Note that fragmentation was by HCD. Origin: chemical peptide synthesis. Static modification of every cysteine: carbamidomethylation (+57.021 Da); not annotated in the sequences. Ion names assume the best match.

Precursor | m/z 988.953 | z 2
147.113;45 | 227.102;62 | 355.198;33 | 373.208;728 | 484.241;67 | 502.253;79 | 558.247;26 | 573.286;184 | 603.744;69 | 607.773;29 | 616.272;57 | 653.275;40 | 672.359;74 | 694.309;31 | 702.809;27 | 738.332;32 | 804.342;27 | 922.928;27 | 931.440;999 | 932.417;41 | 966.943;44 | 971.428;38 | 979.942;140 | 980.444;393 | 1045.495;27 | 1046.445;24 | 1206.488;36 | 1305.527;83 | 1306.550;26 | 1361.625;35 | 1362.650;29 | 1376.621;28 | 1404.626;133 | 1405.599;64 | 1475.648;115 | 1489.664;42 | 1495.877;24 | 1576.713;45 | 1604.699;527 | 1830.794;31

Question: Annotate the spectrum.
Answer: 931.44 y8, 373.21 y3, 1604.70 b14, 980.44 precursor-NH3²⁺, 573.29 y5, 979.94 precursor-H2O²⁺, 1404.63 b12, 1475.65 b13, 1305.53 b11, 502.25 y4, 672.36 y6, 603.74 b10²⁺, 484.24 y4-H2O, 227.10 internal EP, 616.27 b5, 147.11 y1, 932.42 b8, 653.28 b11²⁺, 1206.49 b10, 1361.63 y12, 355.20 y3-H2O, 738.33 b13²⁺, 694.31 b12-NH3²⁺, 1830.79 b16, 1376.62 a12, 804.34 b7, 922.93 y16-NH3²⁺, 1045.50 y9, 702.81 b12²⁺, 1046.45 b9

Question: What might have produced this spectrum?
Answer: DTRNESTQNCVVAEPEK
Estimated confidence: high, 98%
Other possibilities: none